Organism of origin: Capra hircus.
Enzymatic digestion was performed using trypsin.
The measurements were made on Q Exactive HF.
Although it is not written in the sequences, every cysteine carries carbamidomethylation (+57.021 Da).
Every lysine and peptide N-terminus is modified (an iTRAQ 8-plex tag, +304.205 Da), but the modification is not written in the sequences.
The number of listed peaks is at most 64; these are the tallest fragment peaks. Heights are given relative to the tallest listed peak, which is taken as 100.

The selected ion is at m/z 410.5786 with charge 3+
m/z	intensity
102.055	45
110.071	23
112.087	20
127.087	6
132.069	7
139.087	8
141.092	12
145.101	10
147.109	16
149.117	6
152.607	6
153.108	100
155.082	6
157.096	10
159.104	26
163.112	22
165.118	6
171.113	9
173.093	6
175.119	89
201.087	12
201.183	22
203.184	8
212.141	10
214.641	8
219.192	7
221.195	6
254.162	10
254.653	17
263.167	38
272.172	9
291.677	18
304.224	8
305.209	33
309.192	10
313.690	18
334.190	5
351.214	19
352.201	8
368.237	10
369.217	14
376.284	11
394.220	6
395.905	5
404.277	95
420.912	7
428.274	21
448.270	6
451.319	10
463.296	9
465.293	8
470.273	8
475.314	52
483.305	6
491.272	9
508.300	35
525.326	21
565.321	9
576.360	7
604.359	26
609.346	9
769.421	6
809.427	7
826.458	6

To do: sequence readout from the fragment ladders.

A precursor at m/z 410.5786 with charge 3+ means a neutral mass of 1228.714 Da.

y-ion ladder, read starting at the C-terminus, from H2O plus a proton (19.018):
y1 175.119: +156.101 = R
y3 428.274: +253.155 = a gap that may be P + R (this step gives no order)
y4 525.326: +97.052 = P
y? 826.458: +301.132 = a gap, not read here
From the last y ion to the intact peptide (MH+): 403.26 = V with the terminal +304.21

Stepping through the b ions from the N-terminus, beginning from a proton (1.007):
b1 404.277: +403.270 = V with the terminal +304.21
b2 475.314: +71.037 = A
b3 604.359: +129.045 = E

Across the two ladders, b 604.359 to the complement of y 525.326: 101.04 = T

Together the steps give VAETP[253.155]R, with each open stretch written as its mass.

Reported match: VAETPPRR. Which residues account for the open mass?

PR weighs 253.154, for the gap of 253.155.
Whole peptide: calculated 1228.719 Da, measured 1228.714.

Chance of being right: 0.99
Ions assigned: imm(E) 102.055, imm(R-NH3) 112.087, internal-AE-CO 173.093, y1 175.119, internal-AE 201.087, y3++ 214.641, internal-PR 254.162, y4-NH3++ 254.653, y4++ 263.167, y5++ 313.690, internal-PPR 351.214, a1 376.284, b1 404.277, y3 428.274, b2 475.314, y4-NH3 508.300, y4 525.326, a3 576.360, b3 604.359, y5-NH3 609.346, y7-NH3 809.427, y7 826.458